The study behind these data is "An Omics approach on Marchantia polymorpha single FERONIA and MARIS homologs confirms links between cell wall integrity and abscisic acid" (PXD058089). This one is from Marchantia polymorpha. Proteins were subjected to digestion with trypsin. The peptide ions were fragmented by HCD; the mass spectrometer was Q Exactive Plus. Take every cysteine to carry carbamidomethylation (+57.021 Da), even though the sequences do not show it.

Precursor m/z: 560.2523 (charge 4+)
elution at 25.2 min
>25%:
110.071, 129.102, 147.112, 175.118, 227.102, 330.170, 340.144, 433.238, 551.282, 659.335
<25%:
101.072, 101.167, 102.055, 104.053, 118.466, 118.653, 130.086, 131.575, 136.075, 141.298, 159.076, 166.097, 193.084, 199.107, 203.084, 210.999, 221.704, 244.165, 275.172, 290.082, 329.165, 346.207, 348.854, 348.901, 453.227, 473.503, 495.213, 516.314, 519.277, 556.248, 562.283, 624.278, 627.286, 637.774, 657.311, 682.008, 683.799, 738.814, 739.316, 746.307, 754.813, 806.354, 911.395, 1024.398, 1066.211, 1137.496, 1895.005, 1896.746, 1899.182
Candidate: M(ox)AH(ox)IAANGEHQSNDAPESAGAK 35%; else none of these 65%
Measured neutral mass: 2236.980 Da
Peak identities: immonium Q (101.07) | immonium E (102.06) | immonium M (104.05) | immonium H (110.07) | y1-H2O (129.10) | y1-NH3 (130.09) | y1 (147.11) | int SA (159.08) | int PE-CO (199.11) | int PE (227.10) | y3 (275.17) | y7++ (330.17) | y4 (346.21) | y5 (433.24) | b5 (556.25) | y6 (562.28) | b6 (627.29) | y7 (659.34) | b14-NH3++ (746.31) | b14++ (754.81) | y16++ (806.35)